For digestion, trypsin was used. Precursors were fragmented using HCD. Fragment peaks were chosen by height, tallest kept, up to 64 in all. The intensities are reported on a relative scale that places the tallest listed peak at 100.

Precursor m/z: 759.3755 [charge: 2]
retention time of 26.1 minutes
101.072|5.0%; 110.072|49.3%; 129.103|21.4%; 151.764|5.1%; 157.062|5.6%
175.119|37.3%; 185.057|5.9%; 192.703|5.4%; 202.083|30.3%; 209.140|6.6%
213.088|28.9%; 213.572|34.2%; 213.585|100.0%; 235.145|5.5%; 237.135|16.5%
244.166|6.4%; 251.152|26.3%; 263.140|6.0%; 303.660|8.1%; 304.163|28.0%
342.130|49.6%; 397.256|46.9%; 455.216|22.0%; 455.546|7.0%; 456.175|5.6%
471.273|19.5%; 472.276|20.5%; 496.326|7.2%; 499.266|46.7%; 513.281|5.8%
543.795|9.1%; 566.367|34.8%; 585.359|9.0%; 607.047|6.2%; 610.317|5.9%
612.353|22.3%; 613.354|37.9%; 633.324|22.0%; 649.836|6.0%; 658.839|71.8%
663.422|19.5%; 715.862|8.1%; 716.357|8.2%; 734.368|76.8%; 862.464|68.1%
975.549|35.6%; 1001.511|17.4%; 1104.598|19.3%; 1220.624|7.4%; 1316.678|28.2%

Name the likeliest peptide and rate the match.
SNPDELKTTVEER
Conf.: 0.99
Lower-ranked matches: none

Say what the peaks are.
175.119	y1
304.163	y2
633.324	y5
734.368	y6
862.464	y7
975.549	y8
1104.598	y9
610.317	y10++
1316.678	y11
658.839	y11++
715.862	y12++
202.083	b2
716.357	y6-H2O
543.795	y9-H2O++
649.836	y11-H2O++
185.057	b2-NH3
342.130	internal PDE
455.216	internal PDEL
456.175	internal NPDE
472.276	internal ELKT

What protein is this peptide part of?
BRCA1-associated protein (BRAP, Q7Z569, Homo sapiens), residues 79 to 91.

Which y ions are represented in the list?
y1, y2, y5, y6, y7, y8, y9, y10, y11 and y12.

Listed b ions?
b2.